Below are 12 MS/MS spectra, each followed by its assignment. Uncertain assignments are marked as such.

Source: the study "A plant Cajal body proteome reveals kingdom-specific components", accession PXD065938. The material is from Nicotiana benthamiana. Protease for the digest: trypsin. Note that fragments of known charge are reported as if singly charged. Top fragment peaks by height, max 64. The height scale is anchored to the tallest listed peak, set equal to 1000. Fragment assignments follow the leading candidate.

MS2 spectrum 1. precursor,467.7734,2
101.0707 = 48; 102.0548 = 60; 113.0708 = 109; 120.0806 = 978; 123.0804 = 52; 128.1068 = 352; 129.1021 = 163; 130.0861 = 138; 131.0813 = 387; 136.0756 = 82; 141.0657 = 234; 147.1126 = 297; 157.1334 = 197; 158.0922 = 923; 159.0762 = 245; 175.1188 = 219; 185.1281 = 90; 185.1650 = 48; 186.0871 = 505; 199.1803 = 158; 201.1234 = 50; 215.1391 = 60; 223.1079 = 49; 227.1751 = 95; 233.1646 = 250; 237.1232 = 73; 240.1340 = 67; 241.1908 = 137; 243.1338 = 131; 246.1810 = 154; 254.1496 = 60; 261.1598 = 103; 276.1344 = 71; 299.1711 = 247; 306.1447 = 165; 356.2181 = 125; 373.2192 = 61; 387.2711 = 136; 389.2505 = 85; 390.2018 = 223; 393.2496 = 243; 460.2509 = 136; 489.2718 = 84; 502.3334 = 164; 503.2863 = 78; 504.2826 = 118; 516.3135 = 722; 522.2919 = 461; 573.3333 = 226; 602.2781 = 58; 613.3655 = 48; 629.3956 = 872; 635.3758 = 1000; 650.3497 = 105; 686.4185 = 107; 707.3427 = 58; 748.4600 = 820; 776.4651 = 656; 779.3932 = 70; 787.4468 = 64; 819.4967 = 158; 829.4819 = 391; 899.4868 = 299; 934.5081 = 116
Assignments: y1 = 147.1126; y2 = 246.1810; y3 = 393.2496; y4 = 522.2919; y5 = 635.3758; y6 = 748.4600; y7 = 819.4967; b2 = 186.0871; b3 = 299.1711; y1-H2O = 129.1021; y1-NH3 = 130.0861; y4-H2O = 504.2826; a2 = 158.0922; int. AL-CO = 157.1334; int. AL = 185.1281; int. LI-CO = 199.1803; int. IE-CO = 215.1391; int. LI = 227.1751; int. IE = 243.1338; int. LIE = 356.2181; int. IEF = 390.2018; int. IEFV = 489.2718; int. LIEF = 503.2863; imm. E = 102.0548; imm. F = 120.0806
Top candidate: NALIEFVK picked at isotope +1
Certainty: 99%
Could also be: none
PTMs: none; Matched intensity: 51%; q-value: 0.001

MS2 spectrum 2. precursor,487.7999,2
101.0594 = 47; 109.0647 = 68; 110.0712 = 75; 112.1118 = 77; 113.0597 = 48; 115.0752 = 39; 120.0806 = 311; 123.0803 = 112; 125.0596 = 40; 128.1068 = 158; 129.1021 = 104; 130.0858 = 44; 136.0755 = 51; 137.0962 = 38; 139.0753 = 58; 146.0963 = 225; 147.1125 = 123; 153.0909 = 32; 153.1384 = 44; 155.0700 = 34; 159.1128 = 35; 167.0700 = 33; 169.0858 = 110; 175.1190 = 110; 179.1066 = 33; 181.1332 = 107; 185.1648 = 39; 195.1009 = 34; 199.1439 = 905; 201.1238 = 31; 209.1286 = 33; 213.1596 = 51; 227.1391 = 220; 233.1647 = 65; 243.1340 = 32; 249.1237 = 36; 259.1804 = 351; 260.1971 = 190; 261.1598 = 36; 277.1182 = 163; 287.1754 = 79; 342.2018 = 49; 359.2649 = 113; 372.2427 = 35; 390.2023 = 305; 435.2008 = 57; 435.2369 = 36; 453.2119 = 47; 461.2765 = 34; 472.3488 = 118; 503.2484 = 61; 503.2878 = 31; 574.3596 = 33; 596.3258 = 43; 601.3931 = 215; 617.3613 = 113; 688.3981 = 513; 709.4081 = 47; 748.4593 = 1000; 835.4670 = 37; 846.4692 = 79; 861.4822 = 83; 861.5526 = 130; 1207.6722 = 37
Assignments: y1 = 147.1125; y2 = 260.1971; y3 = 359.2649; y4 = 472.3488; y5 = 601.3931; y6 = 748.4593; b2 = 227.1391; b4 = 503.2484; y1-H2O = 129.1021; y1-NH3 = 130.0858; b2-H2O = 209.1286; a2 = 199.1439; int. IV-CO = 185.1648; int. IV = 213.1596; int. LF-CO = 233.1647; int. EI = 243.1340; int. FE-CO = 249.1237; int. LF = 261.1598; int. FE = 277.1182; int. EIV = 342.2018; int. LFE = 390.2023; int. LFEI = 503.2878; imm. F = 120.0806
Top candidate: [Acetyl]-ALFEIVLK
Certainty: 85%
Could also be: none
PTMs: acetylation on the N-terminus; Matched intensity: 56%; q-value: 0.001

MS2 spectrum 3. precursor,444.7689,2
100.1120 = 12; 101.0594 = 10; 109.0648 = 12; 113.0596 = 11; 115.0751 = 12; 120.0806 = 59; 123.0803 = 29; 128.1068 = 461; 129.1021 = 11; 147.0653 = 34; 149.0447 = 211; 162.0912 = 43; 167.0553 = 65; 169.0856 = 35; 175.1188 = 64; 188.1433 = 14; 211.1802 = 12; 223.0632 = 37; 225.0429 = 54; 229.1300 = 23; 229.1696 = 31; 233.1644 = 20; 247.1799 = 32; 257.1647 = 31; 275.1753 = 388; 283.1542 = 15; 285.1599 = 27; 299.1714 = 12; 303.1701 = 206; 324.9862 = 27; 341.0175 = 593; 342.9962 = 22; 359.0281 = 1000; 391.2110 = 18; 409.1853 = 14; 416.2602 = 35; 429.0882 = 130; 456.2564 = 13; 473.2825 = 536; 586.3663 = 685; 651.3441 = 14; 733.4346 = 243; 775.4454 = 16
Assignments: y1 = 175.1188; y6 = 586.3663; y7 = 733.4346; b2 = 303.1701; y2-NH3 = 229.1300; y5-NH3 = 456.2564; b2-H2O = 285.1599; a1 = 128.1068; a2 = 275.1753; int. GGLA = 299.1714; imm. F = 120.0806
Top candidate: [Acetyl]-IFIGGLAR
Certainty: 85%
Could also be: none
PTMs: acetylation on the N-terminus; Matched intensity: 41%; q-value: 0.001

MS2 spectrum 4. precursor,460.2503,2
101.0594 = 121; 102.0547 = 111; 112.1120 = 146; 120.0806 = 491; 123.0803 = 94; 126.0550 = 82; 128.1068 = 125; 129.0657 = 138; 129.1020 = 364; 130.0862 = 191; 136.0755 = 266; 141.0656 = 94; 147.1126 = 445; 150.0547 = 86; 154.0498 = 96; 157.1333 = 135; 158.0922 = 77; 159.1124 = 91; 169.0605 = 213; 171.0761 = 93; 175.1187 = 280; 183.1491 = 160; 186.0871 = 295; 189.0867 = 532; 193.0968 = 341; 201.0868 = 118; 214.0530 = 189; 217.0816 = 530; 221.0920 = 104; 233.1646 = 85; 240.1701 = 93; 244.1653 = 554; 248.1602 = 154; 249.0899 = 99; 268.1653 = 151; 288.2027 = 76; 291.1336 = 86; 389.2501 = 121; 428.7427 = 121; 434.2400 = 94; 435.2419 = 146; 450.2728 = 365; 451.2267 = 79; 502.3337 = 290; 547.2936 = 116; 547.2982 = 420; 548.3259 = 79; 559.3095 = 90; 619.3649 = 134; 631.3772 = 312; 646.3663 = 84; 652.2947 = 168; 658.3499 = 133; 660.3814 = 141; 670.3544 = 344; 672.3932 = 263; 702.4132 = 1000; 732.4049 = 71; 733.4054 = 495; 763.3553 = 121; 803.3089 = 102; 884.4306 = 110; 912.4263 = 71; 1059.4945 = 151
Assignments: y1 = 175.1187; y2 = 288.2027; y3 = 389.2501; y4 = 502.3337; y5 = 631.3772; y6 = 702.4132; b2 = 217.0816; y1-NH3 = 158.0922; a2 = 189.0867; imm. E = 102.0547
Top candidate: SEAELTIR picked at isotope +1
Certainty: 99%
Could also be: none
PTMs: none; Matched intensity: 26%; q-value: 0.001; From protein: Nuclear pore complex protein TPRb (NbTPRb, W6JJB4); Residues: 348-355

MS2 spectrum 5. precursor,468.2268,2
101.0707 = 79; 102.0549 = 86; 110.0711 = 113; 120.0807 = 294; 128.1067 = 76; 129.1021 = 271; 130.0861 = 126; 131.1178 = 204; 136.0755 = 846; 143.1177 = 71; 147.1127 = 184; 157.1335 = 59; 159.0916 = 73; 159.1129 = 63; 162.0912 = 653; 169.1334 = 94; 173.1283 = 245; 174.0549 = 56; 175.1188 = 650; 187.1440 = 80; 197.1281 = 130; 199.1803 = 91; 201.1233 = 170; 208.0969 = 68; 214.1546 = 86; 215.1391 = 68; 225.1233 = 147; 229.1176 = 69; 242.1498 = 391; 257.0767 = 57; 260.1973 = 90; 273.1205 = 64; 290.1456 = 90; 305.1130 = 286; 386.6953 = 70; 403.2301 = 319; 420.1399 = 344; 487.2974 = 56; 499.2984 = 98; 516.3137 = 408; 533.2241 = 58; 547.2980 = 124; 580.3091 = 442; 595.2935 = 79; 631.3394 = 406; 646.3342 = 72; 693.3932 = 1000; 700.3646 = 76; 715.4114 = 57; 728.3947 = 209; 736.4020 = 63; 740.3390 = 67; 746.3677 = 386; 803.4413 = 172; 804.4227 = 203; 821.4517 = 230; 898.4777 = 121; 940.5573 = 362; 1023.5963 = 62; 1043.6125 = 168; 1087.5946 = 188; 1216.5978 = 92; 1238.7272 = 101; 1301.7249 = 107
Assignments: y1 = 175.1188; y3 = 403.2301; y4 = 516.3137; y5 = 631.3394; y6 = 746.3677; b2 = 305.1130; b3 = 420.1399; b4 = 533.2241; a1 = 162.0912; imm. E = 102.0549; imm. Y = 136.0755
Top candidate: [Delta:H(2)C(2)]-YDDIVER
Certainty: 85%
Could also be: none
PTMs: an acetaldehyde adduct on the N-terminus; Matched intensity: 36%; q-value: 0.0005

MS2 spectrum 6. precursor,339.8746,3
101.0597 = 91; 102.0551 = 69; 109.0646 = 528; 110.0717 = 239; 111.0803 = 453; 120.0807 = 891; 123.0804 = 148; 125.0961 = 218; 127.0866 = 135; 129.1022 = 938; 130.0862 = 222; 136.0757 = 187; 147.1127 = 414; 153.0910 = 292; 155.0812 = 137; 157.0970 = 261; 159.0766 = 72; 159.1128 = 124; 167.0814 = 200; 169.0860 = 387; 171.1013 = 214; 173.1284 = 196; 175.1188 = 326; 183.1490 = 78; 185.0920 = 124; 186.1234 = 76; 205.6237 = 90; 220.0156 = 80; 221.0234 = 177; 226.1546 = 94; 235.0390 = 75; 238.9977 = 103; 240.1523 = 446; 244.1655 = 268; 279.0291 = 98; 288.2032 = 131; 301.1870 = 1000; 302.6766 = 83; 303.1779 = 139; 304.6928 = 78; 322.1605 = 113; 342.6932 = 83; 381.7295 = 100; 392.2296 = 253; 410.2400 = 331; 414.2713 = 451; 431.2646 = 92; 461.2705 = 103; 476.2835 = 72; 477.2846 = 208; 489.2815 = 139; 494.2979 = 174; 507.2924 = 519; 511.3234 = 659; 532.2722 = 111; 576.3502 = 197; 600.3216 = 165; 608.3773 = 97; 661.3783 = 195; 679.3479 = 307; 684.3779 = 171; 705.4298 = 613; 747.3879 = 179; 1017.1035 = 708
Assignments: y1 = 147.1127; y2 = 244.1655; y3 = 301.1870; y4 = 414.2713; y5 = 511.3234; y6 = 608.3773; y6²⁺ = 304.6928; y7 = 705.4298; b2 = 185.0920; b3²⁺ = 157.0970; b4 = 410.2400; b4²⁺ = 205.6237; b5 = 507.2924; b6²⁺ = 302.6766; y1-H2O = 129.1022; y1-NH3 = 130.0862; y2-H2O = 226.1546; y5-NH3 = 494.2979; b2-H2O = 167.0814; b4-H2O = 392.2296; b5-H2O = 489.2815
Top candidate: [Acetyl]-AAKPPPIGPK
Certainty: 85%
Could also be: none
PTMs: acetylation on the N-terminus; Matched intensity: 44%; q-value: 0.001

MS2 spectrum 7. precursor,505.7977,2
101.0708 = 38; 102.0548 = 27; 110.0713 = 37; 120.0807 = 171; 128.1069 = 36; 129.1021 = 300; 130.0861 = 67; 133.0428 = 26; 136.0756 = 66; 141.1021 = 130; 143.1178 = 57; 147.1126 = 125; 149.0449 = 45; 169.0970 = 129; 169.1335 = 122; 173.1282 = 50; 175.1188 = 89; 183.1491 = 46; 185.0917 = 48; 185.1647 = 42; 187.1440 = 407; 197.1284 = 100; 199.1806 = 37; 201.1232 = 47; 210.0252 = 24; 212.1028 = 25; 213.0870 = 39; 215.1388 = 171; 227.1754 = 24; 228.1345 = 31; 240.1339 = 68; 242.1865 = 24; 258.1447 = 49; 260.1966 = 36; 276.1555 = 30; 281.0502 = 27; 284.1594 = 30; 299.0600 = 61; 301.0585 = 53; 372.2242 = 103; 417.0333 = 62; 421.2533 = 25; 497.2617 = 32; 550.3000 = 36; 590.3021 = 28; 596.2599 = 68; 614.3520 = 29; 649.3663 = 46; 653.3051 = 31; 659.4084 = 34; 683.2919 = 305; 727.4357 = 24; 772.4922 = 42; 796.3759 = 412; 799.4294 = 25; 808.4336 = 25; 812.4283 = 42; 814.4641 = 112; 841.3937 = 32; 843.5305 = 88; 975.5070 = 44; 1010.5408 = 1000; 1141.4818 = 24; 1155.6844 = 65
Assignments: y1 = 147.1126; y3 = 372.2242; y5 = 614.3520; y6 = 727.4357; y7 = 814.4641; b2 = 197.1284; b3 = 284.1594; y1-H2O = 129.1021; y1-NH3 = 130.0861; y2-NH3 = 258.1447; a2 = 169.1335; imm. Q = 101.0708; imm. E = 102.0548
Top candidate: [Delta:H(2)C(2)]-VASIELPQK
Certainty: 25%
Could also be: [Delta:H(2)C(2)]-VASIEIPQK (10%)
The I/L forms fit the peaks equally well.

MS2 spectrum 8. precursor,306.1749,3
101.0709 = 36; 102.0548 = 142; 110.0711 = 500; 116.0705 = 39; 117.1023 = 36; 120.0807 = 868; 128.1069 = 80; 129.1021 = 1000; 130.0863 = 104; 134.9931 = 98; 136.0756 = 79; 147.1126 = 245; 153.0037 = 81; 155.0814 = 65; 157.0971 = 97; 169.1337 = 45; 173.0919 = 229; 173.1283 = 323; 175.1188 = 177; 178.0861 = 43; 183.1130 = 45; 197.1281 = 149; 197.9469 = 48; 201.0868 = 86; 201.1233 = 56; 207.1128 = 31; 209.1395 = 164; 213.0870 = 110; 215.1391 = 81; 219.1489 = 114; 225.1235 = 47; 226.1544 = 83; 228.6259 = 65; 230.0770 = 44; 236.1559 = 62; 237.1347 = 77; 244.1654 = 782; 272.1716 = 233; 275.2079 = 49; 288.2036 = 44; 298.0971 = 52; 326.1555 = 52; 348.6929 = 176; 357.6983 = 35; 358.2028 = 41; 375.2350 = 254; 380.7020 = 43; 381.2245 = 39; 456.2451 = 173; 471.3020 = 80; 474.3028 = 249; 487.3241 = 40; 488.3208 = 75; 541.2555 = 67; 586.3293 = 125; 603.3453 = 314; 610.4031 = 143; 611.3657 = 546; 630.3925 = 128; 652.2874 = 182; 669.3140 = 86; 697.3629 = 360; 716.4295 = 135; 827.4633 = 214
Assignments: y1 = 175.1188; y2 = 272.1716; y4 = 471.3020; y4²⁺ = 236.1559; y5 = 586.3293; y6²⁺ = 357.6983; b2 = 201.1233; y6-NH3 = 697.3629; y6-H2O²⁺ = 348.6929; b2-H2O = 183.1130; a2 = 173.1283; imm. Q = 101.0709; y6²⁺ iso1 = 358.2028
Top candidate: SLQDAKPR picked at isotope +2
Certainty: 95%
Could also be: none
PTMs: none; Matched intensity: 17%

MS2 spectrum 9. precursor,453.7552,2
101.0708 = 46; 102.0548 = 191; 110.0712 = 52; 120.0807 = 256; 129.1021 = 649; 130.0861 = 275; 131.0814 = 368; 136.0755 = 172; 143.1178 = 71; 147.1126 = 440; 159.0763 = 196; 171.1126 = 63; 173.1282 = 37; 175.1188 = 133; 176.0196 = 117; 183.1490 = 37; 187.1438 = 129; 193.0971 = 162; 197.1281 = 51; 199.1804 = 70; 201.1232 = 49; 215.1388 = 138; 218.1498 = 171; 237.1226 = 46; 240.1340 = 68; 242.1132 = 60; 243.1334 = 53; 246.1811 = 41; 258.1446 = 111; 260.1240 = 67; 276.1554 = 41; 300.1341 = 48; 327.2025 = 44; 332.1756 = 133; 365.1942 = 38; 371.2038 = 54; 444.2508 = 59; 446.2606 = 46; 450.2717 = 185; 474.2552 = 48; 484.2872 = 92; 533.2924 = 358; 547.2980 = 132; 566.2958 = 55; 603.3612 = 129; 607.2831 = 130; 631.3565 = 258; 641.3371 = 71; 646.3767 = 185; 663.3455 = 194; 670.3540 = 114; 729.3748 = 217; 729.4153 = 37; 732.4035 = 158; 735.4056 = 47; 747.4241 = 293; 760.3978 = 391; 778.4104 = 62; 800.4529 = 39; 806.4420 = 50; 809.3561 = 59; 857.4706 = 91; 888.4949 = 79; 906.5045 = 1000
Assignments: y1 = 147.1126; y2 = 218.1498; y4 = 446.2606; y5 = 533.2924; y6 = 646.3767; y7 = 747.4241; b2 = 159.0763; b3 = 260.1240; y1-H2O = 129.1021; y1-NH3 = 130.0861; y2-NH3 = 201.1232; y5-H2O²⁺ = 258.1446; y7-H2O = 729.4153; y8-H2O = 800.4529; b3-H2O = 242.1132; a2 = 131.0814
Top candidate: SATLSLDAK picked at isotope +1
Certainty: 90%
Could also be: none
PTMs: none; Matched intensity: 36%; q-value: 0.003

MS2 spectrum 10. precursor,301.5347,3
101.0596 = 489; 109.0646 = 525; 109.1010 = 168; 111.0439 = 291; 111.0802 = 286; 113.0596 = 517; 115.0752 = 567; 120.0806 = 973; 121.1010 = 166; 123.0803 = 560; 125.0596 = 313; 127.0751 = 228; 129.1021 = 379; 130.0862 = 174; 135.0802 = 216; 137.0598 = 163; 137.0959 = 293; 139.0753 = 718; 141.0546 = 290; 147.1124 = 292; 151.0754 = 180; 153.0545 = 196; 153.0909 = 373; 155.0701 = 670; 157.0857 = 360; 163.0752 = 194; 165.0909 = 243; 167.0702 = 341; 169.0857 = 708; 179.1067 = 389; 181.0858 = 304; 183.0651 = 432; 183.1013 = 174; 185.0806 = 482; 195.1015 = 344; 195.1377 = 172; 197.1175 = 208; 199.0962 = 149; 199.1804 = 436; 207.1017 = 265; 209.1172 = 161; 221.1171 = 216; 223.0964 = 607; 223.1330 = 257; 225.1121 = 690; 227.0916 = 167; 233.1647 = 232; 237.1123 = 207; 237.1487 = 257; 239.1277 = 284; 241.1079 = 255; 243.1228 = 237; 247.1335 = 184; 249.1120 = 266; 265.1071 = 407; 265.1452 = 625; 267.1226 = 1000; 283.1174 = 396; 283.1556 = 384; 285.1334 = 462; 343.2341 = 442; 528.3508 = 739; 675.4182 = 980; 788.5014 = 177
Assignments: y1 = 147.1124; y3 = 343.2341; y5 = 528.3508; y6 = 675.4182; y7 = 788.5014; y1-H2O = 129.1021; y1-NH3 = 130.0862; a2 = 199.1804; imm. F = 120.0806
Top candidate: LLFGKPVK picked at isotope +1
Certainty: 90%
Could also be: none
PTMs: none; Matched intensity: 19%; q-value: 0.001

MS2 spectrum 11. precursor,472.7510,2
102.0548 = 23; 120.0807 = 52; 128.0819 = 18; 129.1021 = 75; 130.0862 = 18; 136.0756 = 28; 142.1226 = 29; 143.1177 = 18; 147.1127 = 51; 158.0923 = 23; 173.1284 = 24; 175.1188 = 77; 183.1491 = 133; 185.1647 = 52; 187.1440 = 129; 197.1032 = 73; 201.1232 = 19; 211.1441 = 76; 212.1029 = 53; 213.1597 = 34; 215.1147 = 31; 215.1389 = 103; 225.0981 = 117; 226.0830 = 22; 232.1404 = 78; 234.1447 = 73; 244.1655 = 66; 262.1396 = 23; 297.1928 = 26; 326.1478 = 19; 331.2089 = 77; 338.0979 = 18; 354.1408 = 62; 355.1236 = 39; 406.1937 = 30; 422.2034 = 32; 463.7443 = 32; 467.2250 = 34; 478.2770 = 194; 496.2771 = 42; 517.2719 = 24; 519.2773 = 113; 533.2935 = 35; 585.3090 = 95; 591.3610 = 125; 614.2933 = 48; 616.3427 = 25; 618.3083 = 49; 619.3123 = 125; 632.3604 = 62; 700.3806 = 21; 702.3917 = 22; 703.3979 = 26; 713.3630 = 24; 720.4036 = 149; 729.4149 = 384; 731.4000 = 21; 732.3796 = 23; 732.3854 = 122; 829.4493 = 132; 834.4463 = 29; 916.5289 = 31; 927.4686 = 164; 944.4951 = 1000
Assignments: none
Top candidate: not identified

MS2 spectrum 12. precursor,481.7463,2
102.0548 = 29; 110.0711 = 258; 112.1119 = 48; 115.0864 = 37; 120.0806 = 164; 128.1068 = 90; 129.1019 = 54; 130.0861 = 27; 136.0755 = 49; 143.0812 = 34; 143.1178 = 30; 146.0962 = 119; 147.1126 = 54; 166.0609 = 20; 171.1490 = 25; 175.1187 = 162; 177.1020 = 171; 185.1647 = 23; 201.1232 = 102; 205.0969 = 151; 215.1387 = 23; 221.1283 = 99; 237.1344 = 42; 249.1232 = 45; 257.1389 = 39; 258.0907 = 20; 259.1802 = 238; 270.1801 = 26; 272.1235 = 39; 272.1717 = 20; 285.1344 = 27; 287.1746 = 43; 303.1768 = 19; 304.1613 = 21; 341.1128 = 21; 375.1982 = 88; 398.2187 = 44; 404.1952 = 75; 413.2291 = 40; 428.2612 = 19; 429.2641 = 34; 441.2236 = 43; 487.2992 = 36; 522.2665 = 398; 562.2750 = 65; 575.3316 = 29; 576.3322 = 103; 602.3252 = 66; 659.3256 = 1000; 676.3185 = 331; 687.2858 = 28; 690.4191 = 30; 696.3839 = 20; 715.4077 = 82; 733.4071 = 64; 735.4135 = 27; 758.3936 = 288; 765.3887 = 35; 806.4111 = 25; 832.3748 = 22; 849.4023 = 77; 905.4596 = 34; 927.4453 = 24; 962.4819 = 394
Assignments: y1 = 175.1187; y3 = 375.1982; y4 = 522.2665; y6 = 758.3936; y7 = 905.4596; b2 = 205.0969; b3 = 304.1613; b4 = 441.2236; b6 = 659.3256; a2 = 177.1020; a4 = 413.2291; precursor = 962.4819; int. VH = 237.1344; int. HF-CO = 257.1389; int. HF = 285.1344; imm. E = 102.0548; imm. H = 110.0711; imm. F = 120.0806
Top candidate: GFVHFAER
Certainty: 99%
Could also be: none
PTMs: none; Matched intensity: 57%; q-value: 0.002; Peptide ends: one end was not made by the enzyme